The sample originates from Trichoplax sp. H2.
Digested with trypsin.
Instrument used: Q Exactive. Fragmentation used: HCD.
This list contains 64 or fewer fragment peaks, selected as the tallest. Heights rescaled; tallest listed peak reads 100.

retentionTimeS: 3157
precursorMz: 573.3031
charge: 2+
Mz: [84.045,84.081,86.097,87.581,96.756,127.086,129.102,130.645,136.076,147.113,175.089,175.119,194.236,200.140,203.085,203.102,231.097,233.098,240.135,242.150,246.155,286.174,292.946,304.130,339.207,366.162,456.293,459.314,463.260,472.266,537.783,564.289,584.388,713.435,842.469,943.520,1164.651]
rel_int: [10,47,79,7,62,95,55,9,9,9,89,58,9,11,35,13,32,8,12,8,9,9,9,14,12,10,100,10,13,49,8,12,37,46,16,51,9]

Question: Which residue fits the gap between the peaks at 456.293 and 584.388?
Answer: They sit 128.095 apart, and that matches lysine (K) (residue mass 128.095).

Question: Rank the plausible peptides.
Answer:
1. AMTEEKPALR: 99%

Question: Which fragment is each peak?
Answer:
immonium E-H2O 84.045
immonium K-NH3 84.081
immonium L/I 86.097
a2 175.089
y1 175.119
b2 203.085
internal TE-CO 203.102
internal TE 231.097
b3 304.130
y4 456.293
y8-H2O^2 463.260
y8^2 472.266
y9^2 537.783
prec-H2O^2 564.289
y5 584.388
y6 713.435
y7 842.469
y8 943.520

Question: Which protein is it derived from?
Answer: Retinol dehydrogenase (TRIADDRAFT_5213, B3RJ91, Trichoplax adhaerens), residues 242 to 251.

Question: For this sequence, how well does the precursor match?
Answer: The theoretical value, m/z 573.3028, yields a relative error of +0.5 ppm.

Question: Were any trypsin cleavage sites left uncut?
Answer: Zero.

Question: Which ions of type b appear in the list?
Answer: b2 and b3.